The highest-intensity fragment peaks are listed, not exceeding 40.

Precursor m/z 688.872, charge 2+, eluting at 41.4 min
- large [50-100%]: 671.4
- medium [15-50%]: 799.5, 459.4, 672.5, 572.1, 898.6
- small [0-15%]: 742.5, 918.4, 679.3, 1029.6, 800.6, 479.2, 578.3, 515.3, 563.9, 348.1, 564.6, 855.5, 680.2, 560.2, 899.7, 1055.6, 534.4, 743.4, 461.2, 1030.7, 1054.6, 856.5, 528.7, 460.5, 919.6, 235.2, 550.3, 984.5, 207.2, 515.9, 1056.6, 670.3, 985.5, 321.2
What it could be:
#1 SFIMVKPDGVQR - 0.99
PTMs: none
Share of listed intensity explained: 76%
Cleavages seen: 6 of 11
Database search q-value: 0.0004
Order not fixed by the main ion series: S1-F2, P7-D8, G9-R12
Assigned peaks: 671.4 = y(6), 799.5 = y(7), 459.4 = y(4), 672.5 = y(6) M+1, 572.1 = y(10)^2, 898.6 = y(8), 918.4 = b(8), 1029.6 = y(9), 800.6 = y(7) M+1, 479.2 = b(4), 578.3 = b(5), 515.3 = y(9)^2, 348.1 = b(3), 560.2 = b(5)-18, 899.7 = y(8) M+1, 461.2 = b(4)-18, 1030.7 = y(9) M+1, 460.5 = y(4) M+1, 919.6 = b(8) M+1, 235.2 = b(2), 550.3 = a(5), 207.2 = a(2)

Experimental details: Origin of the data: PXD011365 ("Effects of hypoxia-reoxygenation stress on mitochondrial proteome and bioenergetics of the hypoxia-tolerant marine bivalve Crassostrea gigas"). Source species: Magallana gigas. The sample: material: gill mitochondria. Enzyme: trypsin. Fragmented by CID. Fragment masses are of low resolution, good to about 0.5 m/z.